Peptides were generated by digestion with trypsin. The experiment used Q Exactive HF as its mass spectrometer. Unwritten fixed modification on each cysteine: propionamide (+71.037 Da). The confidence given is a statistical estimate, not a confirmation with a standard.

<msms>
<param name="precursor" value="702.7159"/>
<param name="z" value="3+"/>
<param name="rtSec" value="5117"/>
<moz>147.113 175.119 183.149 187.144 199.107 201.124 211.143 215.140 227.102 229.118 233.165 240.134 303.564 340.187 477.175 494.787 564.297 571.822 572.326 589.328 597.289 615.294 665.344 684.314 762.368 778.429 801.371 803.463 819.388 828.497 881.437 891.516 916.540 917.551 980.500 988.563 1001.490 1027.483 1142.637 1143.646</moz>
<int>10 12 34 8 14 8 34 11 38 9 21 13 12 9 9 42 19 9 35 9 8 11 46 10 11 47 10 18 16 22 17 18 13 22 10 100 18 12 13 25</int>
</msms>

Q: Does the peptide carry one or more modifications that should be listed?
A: None to report.

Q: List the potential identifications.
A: LTGEDVFGISVPLITSTTGAK
ID confidence: high, 99%

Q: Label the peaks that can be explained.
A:
y1 147.113
y6 564.297
y7 665.344
y8 778.429
y9 891.516
y10 988.563
y10(2+) 494.787
b2 215.140
b6 615.294
b7 762.368
b8 819.388
y2-NH3 201.124
b6-H2O 597.289
b8-H2O 801.371
b10-H2O 1001.490
a2 187.144
internal-PL-CO 183.149
internal-PL 211.143
Likely interfering peptide: FIPEITISDVLR/2 at m/z 701.90, with y1 175.119, y5 589.328, y7 803.463, y8 916.540, y10 1142.637